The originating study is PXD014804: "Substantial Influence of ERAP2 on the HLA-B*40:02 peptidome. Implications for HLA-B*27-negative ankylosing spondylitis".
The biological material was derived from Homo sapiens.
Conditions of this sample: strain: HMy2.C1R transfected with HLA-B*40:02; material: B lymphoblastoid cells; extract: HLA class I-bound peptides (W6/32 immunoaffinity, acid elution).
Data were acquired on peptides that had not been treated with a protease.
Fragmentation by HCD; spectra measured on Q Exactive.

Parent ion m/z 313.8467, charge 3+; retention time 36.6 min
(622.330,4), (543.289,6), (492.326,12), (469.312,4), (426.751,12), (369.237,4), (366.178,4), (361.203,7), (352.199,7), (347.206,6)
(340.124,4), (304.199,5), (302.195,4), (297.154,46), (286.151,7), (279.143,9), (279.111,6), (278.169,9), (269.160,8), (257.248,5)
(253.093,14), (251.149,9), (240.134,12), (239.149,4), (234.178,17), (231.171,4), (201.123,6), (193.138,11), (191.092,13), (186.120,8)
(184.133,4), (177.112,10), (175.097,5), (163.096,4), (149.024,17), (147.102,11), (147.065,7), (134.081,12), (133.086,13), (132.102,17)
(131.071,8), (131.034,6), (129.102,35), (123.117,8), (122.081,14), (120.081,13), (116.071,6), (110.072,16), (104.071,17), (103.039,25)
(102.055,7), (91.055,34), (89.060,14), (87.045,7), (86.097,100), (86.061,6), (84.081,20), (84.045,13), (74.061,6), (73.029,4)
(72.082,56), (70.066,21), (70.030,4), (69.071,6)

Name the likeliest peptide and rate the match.
SDHIQKVL (0.95)

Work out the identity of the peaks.
72.082 is V immonium; 84.045 is Q-NH3 immonium; 84.081 is K-NH3 immonium; 86.097 is L/I immonium; 110.072 is H immonium; 132.102 is y1; 231.171 is y2; 340.124 is b3; 366.178 is internal DHI; 369.237 is y6++; 426.751 is y7++; 469.312 is y4-H2O

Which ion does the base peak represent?
The ion at m/z 86.097 is L/I immonium, corresponding to the immonium ion of leucine or isoleucine.

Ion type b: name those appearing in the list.
b3.

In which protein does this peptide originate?
Coatomer subunit gamma-2 (COPG2, Q9UBF2), residues 758 to 765.

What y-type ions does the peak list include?
y1, y2, y6 and y7.